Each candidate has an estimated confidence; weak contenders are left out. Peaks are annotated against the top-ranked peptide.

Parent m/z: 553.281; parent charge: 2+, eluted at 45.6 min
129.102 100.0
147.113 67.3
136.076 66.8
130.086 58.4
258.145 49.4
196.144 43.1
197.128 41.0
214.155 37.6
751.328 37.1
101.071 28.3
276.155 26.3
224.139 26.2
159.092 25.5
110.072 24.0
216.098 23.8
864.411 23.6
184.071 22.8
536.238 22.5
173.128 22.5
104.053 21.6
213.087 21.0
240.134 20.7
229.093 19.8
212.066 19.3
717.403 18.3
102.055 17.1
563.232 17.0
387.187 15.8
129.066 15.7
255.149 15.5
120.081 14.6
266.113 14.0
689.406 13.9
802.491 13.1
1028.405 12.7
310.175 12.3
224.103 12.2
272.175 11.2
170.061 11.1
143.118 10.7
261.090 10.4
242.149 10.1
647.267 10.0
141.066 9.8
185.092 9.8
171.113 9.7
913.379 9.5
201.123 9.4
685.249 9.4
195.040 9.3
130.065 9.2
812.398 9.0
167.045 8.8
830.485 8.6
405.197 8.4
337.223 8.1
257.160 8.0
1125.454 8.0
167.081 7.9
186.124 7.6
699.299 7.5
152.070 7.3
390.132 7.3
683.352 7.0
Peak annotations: y1 (147.113), y2 (276.155), y3 (405.197), y4 (536.238), y6 (751.328), y7 (864.411), b2 (242.149), y1-H2O (129.102), y1-NH3 (130.086), y2-H2O (258.145), y3-H2O (387.187), y5-NH3 (647.267), b2-H2O (224.139), b3-H2O (337.223), b6-H2O (683.352), b7-H2O (812.398), a1 (101.071), a2 (214.155), int. MEE (390.132), Imm-E (102.055), Imm-M (104.053)
Putative IDs:
* QLLSQMEEK (near certain)
Modifications: none | Formula: C46H80N12O17S | Calculated mass: 1104.5485 Da | Share of listed intensity explained: 46% | Bond coverage: 6 of 8 | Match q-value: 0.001 | Observed mass: 1104.547 Da

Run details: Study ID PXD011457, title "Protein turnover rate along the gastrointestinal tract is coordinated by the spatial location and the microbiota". The material is from Mus musculus. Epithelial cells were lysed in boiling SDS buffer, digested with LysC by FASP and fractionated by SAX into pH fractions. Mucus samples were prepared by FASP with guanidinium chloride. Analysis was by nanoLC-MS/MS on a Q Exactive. Conditions of this sample: fraction: SAX fraction pH 11. The technique used to fragment the peptides was HCD.